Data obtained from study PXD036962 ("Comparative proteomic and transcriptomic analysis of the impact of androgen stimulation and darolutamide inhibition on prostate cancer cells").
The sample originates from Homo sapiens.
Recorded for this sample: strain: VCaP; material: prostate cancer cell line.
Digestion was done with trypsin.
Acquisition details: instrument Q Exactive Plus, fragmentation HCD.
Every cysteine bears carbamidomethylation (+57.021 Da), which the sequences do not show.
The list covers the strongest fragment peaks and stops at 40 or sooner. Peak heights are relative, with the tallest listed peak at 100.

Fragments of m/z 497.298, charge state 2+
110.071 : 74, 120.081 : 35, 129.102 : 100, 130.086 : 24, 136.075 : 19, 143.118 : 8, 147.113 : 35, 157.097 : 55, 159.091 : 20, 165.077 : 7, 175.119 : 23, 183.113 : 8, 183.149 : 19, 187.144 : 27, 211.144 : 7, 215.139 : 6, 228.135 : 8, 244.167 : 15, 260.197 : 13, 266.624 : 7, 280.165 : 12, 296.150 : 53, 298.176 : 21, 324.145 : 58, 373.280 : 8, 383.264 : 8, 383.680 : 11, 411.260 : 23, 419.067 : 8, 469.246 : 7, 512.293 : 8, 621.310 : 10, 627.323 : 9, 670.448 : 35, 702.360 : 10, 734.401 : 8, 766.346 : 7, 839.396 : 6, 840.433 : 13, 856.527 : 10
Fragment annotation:
110.071,imm. H
129.102,y1-18
130.086,y1-17
147.113,y1
159.091,imm. W
260.197,y2
280.165,int PSI-18
296.150,a2
298.176,int PSI
324.145,b2
373.280,y3
411.260,int PSIL
621.310,b5
670.448,y6
734.401,b6
856.527,y7
Best hit: HWPSILLK
How sure: very strong, 99%
Modifications: none
Elemental formula: C49H76N12O10
Calculated mass: 992.5807 Da
Intensity explained: 60%
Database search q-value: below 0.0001
Source protein: tRNA 2'-phosphotransferase 1 (TRPT1, Q86TN4)
Species: Homo sapiens